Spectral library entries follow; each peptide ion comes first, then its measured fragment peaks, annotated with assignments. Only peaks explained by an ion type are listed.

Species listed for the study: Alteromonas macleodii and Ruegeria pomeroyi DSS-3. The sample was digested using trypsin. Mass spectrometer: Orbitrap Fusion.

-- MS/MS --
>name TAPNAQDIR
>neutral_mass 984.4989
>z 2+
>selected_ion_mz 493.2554
m/z,rel_int,assignment
158.092,450,y1-17
173.092,1467,b2
175.119,2202,y1
184.108,696,internal PN-28
186.087,191,internal NA
212.103,2915,internal PN
244.092,221,internal QD
271.176,349,y2-17
283.140,1300,internal APN
288.202,10000,y2
315.132,173,internal AQD
398.701,1342,y7-17^2+
403.224,1226,y3
407.214,4509,y7^2+
411.197,381,internal PNAQ
429.173,200,internal NAQD
514.256,204,y4-17
526.225,2035,internal PNAQD
531.288,1157,y4
602.324,3608,y5
699.340,991,y6-17
716.367,5068,y6
796.395,301,y7-17
813.419,5483,y7
Certainty: very strong

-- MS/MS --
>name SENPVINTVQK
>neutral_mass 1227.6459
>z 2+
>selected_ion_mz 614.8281
m/z,rel_int,assignment
169.133,4301,internal PV-28
189.087,10000,a2
197.128,3293,internal PV
199.071,1477,b2-18
201.122,760,internal TV
212.102,1222,internal NP
217.081,9541,b2
226.081,969,internal EN-18
228.134,811,internal IN
244.092,873,internal EN
257.160,1258,y2-18
258.144,2957,y2-17
275.171,1438,y2
311.171,2807,internal NPV
329.181,724,internal INT
331.124,2746,b3
424.254,1024,internal NPVI
449.772,3512,y8^2+
475.288,1264,y4
589.330,6428,y5
702.407,7318,y6
801.482,2766,y7
898.534,9869,y8
Certainty: very strong